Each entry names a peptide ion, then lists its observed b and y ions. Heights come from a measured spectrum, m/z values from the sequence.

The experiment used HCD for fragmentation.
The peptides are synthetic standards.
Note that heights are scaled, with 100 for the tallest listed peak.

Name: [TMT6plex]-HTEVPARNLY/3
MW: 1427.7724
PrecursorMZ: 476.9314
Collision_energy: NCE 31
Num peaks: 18
182.081 4 y1
184.118 2 b1^2+
234.642 6 b2^2+
299.163 26 b3^2+
348.698 4 b4^2+
367.203 12 y6^2+
367.229 8 b1
468.277 8 b2
510.793 1 b7^2+
565.309 2 y4
567.815 6 b8^2+
597.319 50 b3
624.357 2 b9^2+
636.346 13 y5
696.388 9 b4
733.399 100 y6
832.468 7 y7
961.510 1 y8

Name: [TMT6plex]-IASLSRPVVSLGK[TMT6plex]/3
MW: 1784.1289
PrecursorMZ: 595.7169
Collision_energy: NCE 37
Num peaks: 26
343.254 46 b1
376.276 17 y1
414.291 21 b2
429.274 100 b6^2+
433.297 71 y2
464.805 6 y7^2+
477.800 2 b7^2+
501.323 29 b3
527.335 8 b8^2+
542.856 4 y8^2+
546.381 33 y3
576.869 8 b9^2+
586.372 10 y9^2+
614.407 42 b4
620.385 10 b10^2+
633.413 92 y4
642.914 8 y10^2+
676.927 6 b11^2+
686.430 27 y11^2+
701.440 19 b5
705.438 8 b12^2+
721.948 100 y12^2+
732.482 46 y5
831.550 8 y6
857.541 4 b6
928.603 73 y7

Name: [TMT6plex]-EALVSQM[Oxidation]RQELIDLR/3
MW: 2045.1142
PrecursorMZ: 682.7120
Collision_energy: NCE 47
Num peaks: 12
175.119 41 y1
288.203 100 y2
359.213 18 b1
403.230 2 y3
430.250 24 b2
521.804 1 y8^2+
543.334 25 b3
629.398 2 y5
642.402 10 b4
729.434 3 b5
758.441 1 y6
857.493 1 b6

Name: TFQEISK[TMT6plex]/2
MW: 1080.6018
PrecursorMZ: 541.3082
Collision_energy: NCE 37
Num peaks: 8
249.123 12 b2
376.276 67 y1
377.182 9 b3
463.308 100 y2
506.225 5 b4
576.392 52 y3
705.434 40 y4
833.493 16 y5

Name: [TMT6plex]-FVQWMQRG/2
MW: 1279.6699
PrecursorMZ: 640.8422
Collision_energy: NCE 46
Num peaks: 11
232.140 14 y2
360.199 13 y3
377.239 92 b1
476.307 71 b2
491.239 12 y4
604.366 100 b3
677.319 9 y5
790.445 9 b4
805.377 6 y6
904.446 7 y7
921.485 3 b5

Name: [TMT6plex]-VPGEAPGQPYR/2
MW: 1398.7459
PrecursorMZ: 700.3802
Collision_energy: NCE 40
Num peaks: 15
175.119 28 y1
329.239 100 b1
338.182 2 y2
435.235 13 y3
483.313 2 b3
563.294 1 y4
612.355 9 b4
683.393 7 b5
717.368 11 y6
788.405 15 y7
837.467 1 b7
917.448 2 y8
965.525 2 b8
974.469 4 y9
1071.522 35 y10

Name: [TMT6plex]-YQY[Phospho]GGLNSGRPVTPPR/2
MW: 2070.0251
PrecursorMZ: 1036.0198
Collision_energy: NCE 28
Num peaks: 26
175.119 8 y1
272.172 5 y2
369.224 100 y3
393.234 12 b1
470.272 22 y4
521.292 11 b2
654.363 1 y13^2+
666.393 41 y6
764.322 8 b3
821.343 3 b4
822.494 2 y7
839.907 4 y15^2+
851.911 2 b13^2+
878.365 2 b5
879.516 6 y8
900.438 1 b14^2+
948.964 4 b15^2+
966.548 24 y9
991.449 4 b6
1080.591 3 y10
1192.524 2 b8
1307.718 3 y13
1405.646 9 b10
1550.748 2 y14
1601.767 2 b12
1702.815 2 b13

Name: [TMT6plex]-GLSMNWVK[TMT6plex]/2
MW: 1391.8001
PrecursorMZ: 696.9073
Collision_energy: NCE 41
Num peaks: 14
287.192 65 b1
376.276 90 y1
400.276 46 b2
475.344 42 y2
487.308 63 b3
618.348 36 b4
661.423 25 y3
732.391 100 b5
775.466 16 y4
906.507 7 y5
918.471 32 b6
993.539 9 y6
1017.539 12 b7
1106.623 2 y7

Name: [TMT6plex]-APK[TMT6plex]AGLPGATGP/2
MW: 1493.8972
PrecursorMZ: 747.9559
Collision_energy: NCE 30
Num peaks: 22
116.071 12 y1
173.092 12 y2
274.140 11 y3
301.207 35 b1
345.177 2 y4
402.198 1 y5
498.834 62 b6^2+
499.251 63 y6
547.360 6 b7^2+
575.871 21 b8^2+
611.390 75 b9^2+
612.335 2 y7
661.913 100 b10^2+
690.424 76 b11^2+
755.518 3 b3
826.555 3 b4
883.577 5 b5
996.661 31 b6
1150.735 2 b8
1194.704 11 y11
1221.772 5 b9
1322.820 1 b10

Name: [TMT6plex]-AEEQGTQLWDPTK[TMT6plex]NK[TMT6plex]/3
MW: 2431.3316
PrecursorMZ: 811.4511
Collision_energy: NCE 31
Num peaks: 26
301.207 2 b1
376.276 4 y1
424.292 1 y3^2+
430.250 2 b2
490.319 2 y2
523.342 100 y5^2+
559.292 4 b3
580.856 4 y6^2+
673.895 3 y7^2+
687.351 4 b4
730.437 2 y8^2+
744.373 2 b5
794.467 1 y9^2+
845.420 4 b6
873.501 2 y11^2+
937.530 1 y12^2+
972.017 1 b13^2+
973.479 7 b7
1002.052 2 y13^2+
1045.677 11 y5
1066.573 2 y14^2+
1086.563 9 b8
1160.704 5 y6
1272.642 3 b9
1346.783 2 y7
1387.669 28 b10

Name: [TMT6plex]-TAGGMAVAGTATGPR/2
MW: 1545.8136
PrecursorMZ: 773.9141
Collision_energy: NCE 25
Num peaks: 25
175.119 19 y1
272.172 7 y2
329.193 16 y3
331.218 82 b1
402.255 73 b2
459.276 38 b3
516.298 18 b4
647.338 50 b5
659.347 37 y7
718.376 48 b6
730.384 72 y8
817.444 77 b7
829.453 35 y9
888.481 42 b8
900.490 49 y10
945.503 16 b9
1031.530 23 y11
1046.550 23 b10
1088.552 27 y12
1117.587 28 b11
1145.573 94 y13
1216.610 100 y14
1218.635 38 b12
1275.656 22 b13
1372.709 12 b14

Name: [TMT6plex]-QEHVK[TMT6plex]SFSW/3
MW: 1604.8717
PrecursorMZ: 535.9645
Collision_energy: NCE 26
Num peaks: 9
205.097 25 y1
292.129 50 y2
312.669 50 b3^2+
540.832 100 b5^2+
584.348 25 b6^2+
624.330 50 b3
657.882 75 b7^2+
701.398 50 b8^2+
883.488 50 y5

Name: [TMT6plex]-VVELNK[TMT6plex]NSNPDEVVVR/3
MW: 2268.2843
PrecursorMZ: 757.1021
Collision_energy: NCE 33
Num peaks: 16
175.119 100 y1
329.239 67 b1
428.307 17 b2
472.324 33 y4
557.350 33 b3
571.371 17 b6^2+
601.367 67 y5
628.392 17 b7^2+
671.908 17 b8^2+
728.930 83 b9^2+
813.446 33 y7
834.970 50 b11^2+
899.491 33 b12^2+
949.025 17 b13^2+
971.034 33 y15^2+
1048.094 17 b15^2+

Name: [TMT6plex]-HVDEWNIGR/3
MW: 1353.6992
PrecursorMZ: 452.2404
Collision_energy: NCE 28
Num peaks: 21
175.119 6 y1
184.118 7 b1^2+
230.137 2 y4^2+
232.140 29 y2
233.652 5 b2^2+
291.166 100 b3^2+
323.177 5 y5^2+
345.224 30 y3
355.687 44 b4^2+
367.229 47 b1
448.727 12 b5^2+
459.267 52 y4
466.298 9 b2
505.748 8 b6^2+
581.324 11 b3
645.347 14 y5
710.367 22 b4
774.389 7 y6
889.416 5 y7
896.446 2 b5
1010.489 1 b6